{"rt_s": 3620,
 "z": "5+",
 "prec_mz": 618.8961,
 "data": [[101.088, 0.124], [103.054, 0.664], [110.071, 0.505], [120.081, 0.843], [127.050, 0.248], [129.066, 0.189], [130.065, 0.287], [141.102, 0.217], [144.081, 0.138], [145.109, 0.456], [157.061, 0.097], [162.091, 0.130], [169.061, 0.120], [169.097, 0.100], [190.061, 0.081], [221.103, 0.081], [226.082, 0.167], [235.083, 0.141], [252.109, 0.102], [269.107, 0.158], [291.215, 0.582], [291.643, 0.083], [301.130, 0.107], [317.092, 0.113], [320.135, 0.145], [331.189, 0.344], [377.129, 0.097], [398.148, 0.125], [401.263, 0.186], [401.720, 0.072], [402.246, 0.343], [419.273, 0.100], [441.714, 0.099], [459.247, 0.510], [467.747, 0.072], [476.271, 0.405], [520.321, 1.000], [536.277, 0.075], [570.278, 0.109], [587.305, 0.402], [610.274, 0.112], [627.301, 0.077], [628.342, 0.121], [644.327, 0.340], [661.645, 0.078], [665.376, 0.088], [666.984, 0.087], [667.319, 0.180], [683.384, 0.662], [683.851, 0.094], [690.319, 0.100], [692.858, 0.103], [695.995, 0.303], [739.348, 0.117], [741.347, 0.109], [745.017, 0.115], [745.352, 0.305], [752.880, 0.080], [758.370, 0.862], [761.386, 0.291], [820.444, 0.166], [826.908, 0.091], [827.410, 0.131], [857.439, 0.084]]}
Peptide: [iTRAQ4plex]-WQQGNVFSC[Carbamidomethyl]SVMHEALHNHYTQK[iTRAQ4plex] as its M+1 isotope [0.90]
PTMs: an iTRAQ 4-plex tag on the N-terminus, carbamidomethylation on C9 and an iTRAQ 4-plex tag on K23
Chemical formula: C130[13C]6H201N39[15N]2O38S2
Calculated monoisotopic mass: 3088.4640 Da
Backbone bonds with an ion: 19 of 22
Order not fixed by the main ion series: C9-V11, A15-L16
Assignments:
110.071: imm H
120.081: imm F
145.109: cleaved tag
252.109: int. HN
269.107: int. MH
291.215: y1
301.130: int. HY
331.189: b1
398.148: int. MHE
401.263: y2-H2O
401.720: y5-H2O++
402.246: y2-NH3
419.273: y2
459.247: b2
467.747: y6++
520.321: y3
536.277: y7++
570.278: b3-NH3
587.305: b3
627.301: b4-NH3
628.342: y9++
644.327: b4
665.376: y4-H2O
666.984: y15+++
667.319: y15+++ M+1
683.384: y4
683.851: y10-H2O++
692.858: y10++
695.995: y16+++
741.347: b5-NH3
745.017: y17+++
745.352: y17+++ M+1
752.880: y11-NH3++
758.370: b5
761.386: y11++
820.444: y5
826.908: y12++
827.410: y12++ M+1
857.439: b6

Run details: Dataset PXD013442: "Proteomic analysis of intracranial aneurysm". Biological source: Homo sapiens. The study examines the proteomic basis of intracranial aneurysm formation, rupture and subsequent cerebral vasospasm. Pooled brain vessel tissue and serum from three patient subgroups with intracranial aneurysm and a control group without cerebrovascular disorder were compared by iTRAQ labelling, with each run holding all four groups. Sample details: material: brain vessel tissue; groups in itraq mix: control and three intracranial aneurysm subgroups (pooled). Digestion was done with trypsin. Fragmentation: HCD; instrument: LTQ Orbitrap.